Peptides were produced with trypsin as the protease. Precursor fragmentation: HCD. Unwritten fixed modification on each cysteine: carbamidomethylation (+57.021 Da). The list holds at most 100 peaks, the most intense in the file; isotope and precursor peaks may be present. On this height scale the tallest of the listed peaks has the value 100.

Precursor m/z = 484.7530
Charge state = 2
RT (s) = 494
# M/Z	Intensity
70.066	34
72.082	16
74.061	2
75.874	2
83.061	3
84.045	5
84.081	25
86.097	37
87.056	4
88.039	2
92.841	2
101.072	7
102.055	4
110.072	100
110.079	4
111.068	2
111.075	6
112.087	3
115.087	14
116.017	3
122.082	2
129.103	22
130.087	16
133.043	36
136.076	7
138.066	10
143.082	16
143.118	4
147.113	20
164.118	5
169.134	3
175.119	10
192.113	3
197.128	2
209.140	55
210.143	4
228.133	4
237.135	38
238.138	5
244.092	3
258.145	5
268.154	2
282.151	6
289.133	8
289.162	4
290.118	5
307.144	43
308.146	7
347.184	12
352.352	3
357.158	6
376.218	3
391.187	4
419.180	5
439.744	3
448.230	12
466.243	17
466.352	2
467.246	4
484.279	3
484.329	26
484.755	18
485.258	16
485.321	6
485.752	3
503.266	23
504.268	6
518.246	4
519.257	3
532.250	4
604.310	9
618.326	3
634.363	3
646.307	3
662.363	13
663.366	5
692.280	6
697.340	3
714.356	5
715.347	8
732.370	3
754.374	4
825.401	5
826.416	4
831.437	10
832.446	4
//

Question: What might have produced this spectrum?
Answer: HVQTPVCK 0.99

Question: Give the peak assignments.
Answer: 147.113 y1, 307.144 y2, 503.266 y4, 604.310 y5, 732.370 y6, 831.437 y7, 237.135 b2, 466.243 b4, 282.151 b5²⁺, 662.363 b6, 129.103 y1-H2O, 130.087 y1-NH3, 289.133 y2-H2O, 290.118 y2-NH3, 485.258 y4-H2O, 714.356 y6-H2O, 715.347 y6-NH3, 347.184 b3-H2O, 448.230 b4-H2O, 209.140 a2, 634.363 a6, 484.755 precursor²⁺, 169.134 int. PV-CO, 197.128 int. PV, 228.133 int. VQ, 357.158 int. PVC, 70.066 immonium P, 72.082 immonium V, 74.061 immonium T, 84.045 immonium Q-NH3, 84.081 immonium K-NH3, 101.072 immonium Q, 110.072 immonium H, 133.043 immonium C(cam), 111.075 immonium H isotope, 210.143 a2 isotope, 238.138 b2 isotope, 308.146 y2 isotope, 467.246 b4 isotope, 504.268 y4 isotope, 663.366 b6 isotope, 832.446 y7 isotope

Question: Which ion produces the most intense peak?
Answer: At m/z 110.072: immonium H, corresponding to the immonium ion of histidine.